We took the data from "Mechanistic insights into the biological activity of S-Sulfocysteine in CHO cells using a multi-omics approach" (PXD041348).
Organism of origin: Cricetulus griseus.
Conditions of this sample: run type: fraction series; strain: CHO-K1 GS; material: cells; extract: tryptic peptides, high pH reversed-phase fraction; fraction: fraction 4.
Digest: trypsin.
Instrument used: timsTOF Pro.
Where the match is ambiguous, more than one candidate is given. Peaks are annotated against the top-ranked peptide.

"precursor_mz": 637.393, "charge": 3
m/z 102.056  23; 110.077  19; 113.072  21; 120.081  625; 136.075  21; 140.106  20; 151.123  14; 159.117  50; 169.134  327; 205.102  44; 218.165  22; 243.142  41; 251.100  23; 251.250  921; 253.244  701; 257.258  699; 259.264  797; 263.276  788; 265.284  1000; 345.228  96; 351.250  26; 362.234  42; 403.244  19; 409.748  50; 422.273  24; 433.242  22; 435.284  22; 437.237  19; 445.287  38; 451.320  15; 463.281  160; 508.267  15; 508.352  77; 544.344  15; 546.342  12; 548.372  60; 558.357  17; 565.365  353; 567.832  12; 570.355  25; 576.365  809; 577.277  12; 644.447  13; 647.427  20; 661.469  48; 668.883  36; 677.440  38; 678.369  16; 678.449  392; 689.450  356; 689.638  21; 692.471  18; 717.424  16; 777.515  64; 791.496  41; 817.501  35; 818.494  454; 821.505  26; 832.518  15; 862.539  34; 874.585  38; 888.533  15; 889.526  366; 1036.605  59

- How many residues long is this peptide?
  The peptide has 13 residues.

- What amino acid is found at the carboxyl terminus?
  Lysine, written K.

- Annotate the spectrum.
  imm. E 102.056 | imm. F 120.081 | b1 362.234 | a2 435.284 | y1 451.320 | b2 463.281 | a3 548.372 | b3-18 558.357 | y3 565.365 | b3 576.365 | y4 678.449 | b4 689.450 | y5 777.515 | b5 818.494 | y6 874.585 | b6 889.526 | b7 1036.605

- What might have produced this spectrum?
  (+304.21)-GTLIEAFPVLGGK(+304.21)
Probability: 99%